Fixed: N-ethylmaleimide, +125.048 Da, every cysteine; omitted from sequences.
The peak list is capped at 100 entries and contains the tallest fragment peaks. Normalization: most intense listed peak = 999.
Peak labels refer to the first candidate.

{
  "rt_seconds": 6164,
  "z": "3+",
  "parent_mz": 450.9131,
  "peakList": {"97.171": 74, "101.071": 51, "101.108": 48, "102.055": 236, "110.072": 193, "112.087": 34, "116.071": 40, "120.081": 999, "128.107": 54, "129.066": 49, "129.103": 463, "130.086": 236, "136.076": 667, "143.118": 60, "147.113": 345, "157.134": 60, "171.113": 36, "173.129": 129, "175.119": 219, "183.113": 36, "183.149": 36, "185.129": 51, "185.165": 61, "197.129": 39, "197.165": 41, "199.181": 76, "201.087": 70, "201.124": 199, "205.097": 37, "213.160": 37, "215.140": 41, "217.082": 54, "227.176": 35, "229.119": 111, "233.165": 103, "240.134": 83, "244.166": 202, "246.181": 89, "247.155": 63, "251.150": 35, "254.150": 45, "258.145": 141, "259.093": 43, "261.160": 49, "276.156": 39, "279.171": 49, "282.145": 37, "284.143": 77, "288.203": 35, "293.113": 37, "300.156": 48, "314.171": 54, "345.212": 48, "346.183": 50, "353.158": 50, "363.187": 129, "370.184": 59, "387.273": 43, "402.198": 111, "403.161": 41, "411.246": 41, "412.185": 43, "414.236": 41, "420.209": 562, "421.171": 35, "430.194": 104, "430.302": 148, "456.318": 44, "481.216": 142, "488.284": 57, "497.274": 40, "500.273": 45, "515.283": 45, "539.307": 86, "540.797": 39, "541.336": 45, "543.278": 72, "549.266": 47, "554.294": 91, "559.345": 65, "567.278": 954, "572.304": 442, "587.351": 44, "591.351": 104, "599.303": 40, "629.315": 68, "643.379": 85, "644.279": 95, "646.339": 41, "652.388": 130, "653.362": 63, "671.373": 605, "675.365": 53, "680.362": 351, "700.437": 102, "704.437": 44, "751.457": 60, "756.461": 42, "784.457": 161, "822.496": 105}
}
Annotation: y1 +K 147.113, y2 +E 276.156, y3 +S 363.187, y4 +G 420.209, y5 +F 567.278, y5²⁺ 284.143, y6 +I 680.362, b4 414.236, b5 +T 515.283, b5²⁺ 258.145, b6 +G 572.304, b7 +V 671.373, b8 +I 784.457, y1-H2O 129.103, y1-NH3 130.086, y4-H2O 402.198, y5-H2O 549.266, b5-H2O 497.274, b6-H2O 554.294, b7-H2O 653.362, a1 101.108, a7 643.379, a8 756.461, internal LG-CO 143.118, internal LG 171.113, internal VI-CO 185.165, internal FG 205.097, internal VI 213.160, internal DT 217.082, internal IF-CO 233.165, internal IF 261.160, internal FGSE 421.171, imm E 102.055, imm F 120.081
Putative peptide: KLGDTGVIFGSEK - very strong, 99%
Modified residues: none
Chemical formula: C60H99N15O20
Calculated monoisotopic mass: 1349.7191 Da
Mass error: -1.2 ppm
Share of listed intensity explained: 57%
Bond coverage: 9 of 12
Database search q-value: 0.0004
Probably mixed in: VEEAVAVLQVHR, 3+, precursor 450.59. Ions: y1 175.119, b2 229.119, y3 411.246, y4 539.307, b6 599.303, y5 652.388, y6 751.457, y7 822.496

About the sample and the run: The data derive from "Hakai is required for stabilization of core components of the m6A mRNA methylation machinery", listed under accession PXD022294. Species of origin: Drosophila melanogaster. Conditions of this sample: strain: S2R+; material: cells; genotype: control knockdown (lacZ dsRNA). enzyme=trypsin. MS/MS on Q Exactive Plus, fragmentation by HCD.